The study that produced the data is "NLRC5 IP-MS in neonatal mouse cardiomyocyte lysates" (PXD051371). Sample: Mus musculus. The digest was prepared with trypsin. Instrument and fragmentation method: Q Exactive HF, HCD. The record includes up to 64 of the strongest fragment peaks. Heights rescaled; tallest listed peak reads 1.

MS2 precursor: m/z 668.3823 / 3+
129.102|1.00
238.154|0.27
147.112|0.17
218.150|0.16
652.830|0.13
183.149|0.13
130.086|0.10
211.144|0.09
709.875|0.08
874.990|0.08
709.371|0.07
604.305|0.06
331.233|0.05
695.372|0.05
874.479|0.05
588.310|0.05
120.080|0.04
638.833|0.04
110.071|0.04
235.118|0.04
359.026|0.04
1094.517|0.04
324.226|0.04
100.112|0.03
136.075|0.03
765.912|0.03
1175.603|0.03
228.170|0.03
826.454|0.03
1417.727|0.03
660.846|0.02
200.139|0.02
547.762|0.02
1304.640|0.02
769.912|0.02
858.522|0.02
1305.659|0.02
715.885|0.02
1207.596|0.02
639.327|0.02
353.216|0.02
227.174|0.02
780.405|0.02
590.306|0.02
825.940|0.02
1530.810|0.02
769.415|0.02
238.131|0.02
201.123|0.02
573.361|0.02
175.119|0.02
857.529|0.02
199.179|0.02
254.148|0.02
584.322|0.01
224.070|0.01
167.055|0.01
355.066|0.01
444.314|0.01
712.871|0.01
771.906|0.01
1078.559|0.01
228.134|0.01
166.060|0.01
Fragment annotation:
129.102: y1-H2O+
238.154: b2-H2O+
147.112: y1+
218.150: y2+
130.086: y1-NH3+
331.233: y3+
874.479: y15++
110.071: imm. H
324.226: internal PLL
228.170: a2+
200.139: y2-H2O+
769.912: y13++ iso1
715.885: b12++
353.216: b3+
780.405: b13++
769.415: y13++
201.123: y2-NH3+
573.361: y5+
444.314: y4+
712.871: y12++
771.906: b13-NH3++
Candidates:
#1 [+27.9949]-VKPLLNSIRHEDELLAK	probable
PTMs: formylation on the N-terminus
Calculated monoisotopic mass: 2002.1211 Da
Error: +2.0 ppm
Share of listed intensity explained: 58%
Backbone bonds with an ion: 9 of 16
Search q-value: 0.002
Protein match: Myosin-9 (Myh9, Q8VDD5)
Order taken from the database: V1-K2, N6-D12